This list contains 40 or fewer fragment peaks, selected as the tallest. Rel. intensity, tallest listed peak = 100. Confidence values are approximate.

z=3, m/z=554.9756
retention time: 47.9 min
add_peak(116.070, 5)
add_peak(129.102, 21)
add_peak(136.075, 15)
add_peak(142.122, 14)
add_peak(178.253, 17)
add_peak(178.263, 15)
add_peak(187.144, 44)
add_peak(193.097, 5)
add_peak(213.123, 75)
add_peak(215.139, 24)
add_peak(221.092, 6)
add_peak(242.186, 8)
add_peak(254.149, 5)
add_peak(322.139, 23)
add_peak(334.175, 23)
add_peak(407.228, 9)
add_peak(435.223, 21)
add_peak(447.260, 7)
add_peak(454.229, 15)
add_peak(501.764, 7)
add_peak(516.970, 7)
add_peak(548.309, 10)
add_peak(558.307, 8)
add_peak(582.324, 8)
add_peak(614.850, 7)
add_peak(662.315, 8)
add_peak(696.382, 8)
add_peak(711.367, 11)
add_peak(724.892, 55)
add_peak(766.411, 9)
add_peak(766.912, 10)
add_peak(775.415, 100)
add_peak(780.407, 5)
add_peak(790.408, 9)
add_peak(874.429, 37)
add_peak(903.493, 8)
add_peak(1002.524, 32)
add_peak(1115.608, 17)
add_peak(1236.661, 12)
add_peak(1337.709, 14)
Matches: {"ITGYIIKYEKPGSPP": 0.99}
Modified residues: none | Share of listed intensity explained: 82% | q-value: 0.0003
Fragment assignments:
116.070,y1 +P
213.123,y2 +P
454.229,y5 +PGS
582.324,y6 +K
711.367,y7 +E
874.429,y8 +Y
1002.524,y9 +K
501.764,y9++
1115.608,y10 +I
558.307,y10++
614.850,y11++ +I
696.382,y12++ +Y
724.892,y13++ +G
775.415,y14++ +T
215.139,b2 +IT
435.223,b4 +GY
548.309,b5 +I
766.411,y14-H2O++
254.149,b3-H2O
187.144,a2
407.228,a4
193.097,internal-GY-CO
221.092,internal-GY
242.186,internal-IK
322.139,internal-TGY
334.175,internal-GYI
447.260,internal-GYII
136.075,imm. Y
766.912,y14-H2O++ isotope

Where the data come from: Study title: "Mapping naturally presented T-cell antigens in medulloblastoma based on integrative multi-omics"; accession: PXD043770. Organism(s): Homo sapiens. Recorded for this sample: material: brain tumor tissue; clinical group: medulloblastoma; extract: HLA class II immunoprecipitation (Tü39 and L243). The peptides under study were measured in the absence of a protease digestion step. Instrument used: Orbitrap Fusion Lumos. Fragmentation used: HCD.